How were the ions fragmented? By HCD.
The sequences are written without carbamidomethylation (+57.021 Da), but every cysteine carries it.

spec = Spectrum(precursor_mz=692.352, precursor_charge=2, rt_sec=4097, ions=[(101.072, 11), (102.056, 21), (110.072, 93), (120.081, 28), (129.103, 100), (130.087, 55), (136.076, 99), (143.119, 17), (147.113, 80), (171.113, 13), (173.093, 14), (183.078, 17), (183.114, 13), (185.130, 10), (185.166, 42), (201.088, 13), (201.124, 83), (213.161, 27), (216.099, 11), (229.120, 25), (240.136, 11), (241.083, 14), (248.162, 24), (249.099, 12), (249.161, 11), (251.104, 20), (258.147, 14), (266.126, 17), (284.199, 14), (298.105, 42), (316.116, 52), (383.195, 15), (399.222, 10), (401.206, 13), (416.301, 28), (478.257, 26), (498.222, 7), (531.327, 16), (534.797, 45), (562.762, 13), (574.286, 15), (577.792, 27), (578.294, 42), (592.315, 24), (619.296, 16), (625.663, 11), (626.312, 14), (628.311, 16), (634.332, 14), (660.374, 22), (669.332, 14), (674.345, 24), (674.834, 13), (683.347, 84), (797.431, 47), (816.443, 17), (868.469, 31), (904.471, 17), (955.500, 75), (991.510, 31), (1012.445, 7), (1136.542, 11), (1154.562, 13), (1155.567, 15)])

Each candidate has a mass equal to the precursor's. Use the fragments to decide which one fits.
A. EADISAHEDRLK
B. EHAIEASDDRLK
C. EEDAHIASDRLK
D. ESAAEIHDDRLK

A: EADISAHEDRLK. Totals of matched b and y ions: 15 for A, 5 for B, 5 for C and 5 for D.

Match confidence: 0.99
Matched peaks:
102.06,a1
110.07,immonium H
129.10,y1-H2O
130.09,y1-NH3
147.11,y1
173.09,a2
183.08,b2-H2O
183.11,internal IS-H2O
201.09,b2
201.12,internal IS
229.12,internal DI
298.11,b3-H2O
316.12,b3
399.22,y6++
416.30,y3
478.26,y8++
498.22,b5-H2O
531.33,y4
534.80,y9++
562.76,b10++
592.32,y10++
619.30,b11++
660.37,y5
683.35,p-H2O++
797.43,y6
868.47,y7
955.50,y8